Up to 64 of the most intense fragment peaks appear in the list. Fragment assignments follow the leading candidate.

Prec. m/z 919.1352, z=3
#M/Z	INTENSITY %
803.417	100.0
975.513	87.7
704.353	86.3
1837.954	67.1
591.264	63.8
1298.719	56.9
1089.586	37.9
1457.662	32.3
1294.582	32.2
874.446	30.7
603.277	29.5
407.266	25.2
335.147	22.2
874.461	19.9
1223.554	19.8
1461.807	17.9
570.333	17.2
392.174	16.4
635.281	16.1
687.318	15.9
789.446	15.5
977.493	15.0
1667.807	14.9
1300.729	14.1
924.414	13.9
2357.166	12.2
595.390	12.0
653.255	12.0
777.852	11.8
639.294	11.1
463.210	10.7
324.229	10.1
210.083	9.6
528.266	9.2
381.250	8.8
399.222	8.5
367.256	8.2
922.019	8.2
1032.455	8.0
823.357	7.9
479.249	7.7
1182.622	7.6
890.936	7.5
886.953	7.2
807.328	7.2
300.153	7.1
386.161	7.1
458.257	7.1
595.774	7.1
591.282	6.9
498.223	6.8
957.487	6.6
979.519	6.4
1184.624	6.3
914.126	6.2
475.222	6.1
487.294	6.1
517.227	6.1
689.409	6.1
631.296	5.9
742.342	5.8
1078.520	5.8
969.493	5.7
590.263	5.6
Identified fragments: 335.147: y(2) | 392.174: y(3) | 463.210: y(4) | 591.264: y(5) | 704.353: y(6) | 803.417: y(7) | 874.461: y(8) | 975.513: y(9) | 1298.719: y(12) | 1461.807: y(13) | 2357.166: y(22) | 300.153: b(3) | 399.222: b(4) | 528.266: b(5) | 1223.554: b(12) | 1294.582: b(13) | 1457.662: b(14) | 777.852: b(15) 2+ | 1667.807: b(16) | 890.936: b(17) 2+ | 1182.622: b(23) 2+ | 687.318: y(6)-NH3 | 957.487: y(9)-H2O | 479.249: y(9)-H2O 2+ | 1184.624: y(11)-NH3 | 977.493: y(18)-NH3 2+ | 639.294: b(6)-H2O | 517.227: b(10)-H2O 2+ | 603.277: b(12)-H2O 2+ | 324.229: internal PLL | 487.294: internal YPLL
Top candidate: DLAVEEGAHEATAYPLLTAVIQAGC(cam)R
Match confidence: 99%
PTMs: carbamidomethylation on C25
Molecular formula: C119H191N33O40S
Monoisotopic mass: 2754.3647 Da
Matched intensity: 65%
Protein's organism: Caulobacter vibrioides
Measured neutral mass: 2754.384 Da

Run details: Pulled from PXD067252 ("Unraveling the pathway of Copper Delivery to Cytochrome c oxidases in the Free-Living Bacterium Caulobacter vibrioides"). Derived from Caulobacter vibrioides NA1000. Washed cell pellets lysed by pressure disruption with 0.01% SDS; FASP with DTT/iodoacetamide and overnight trypsin digestion; nanoElute C18 25 cm nano-LC coupled to timsTOF Pro, DDA-PASEF, Mascot search. Sample details: strain: NA1000; material: whole cells. Proteolysis: trypsin. Acquisition instrument: timsTOF Pro.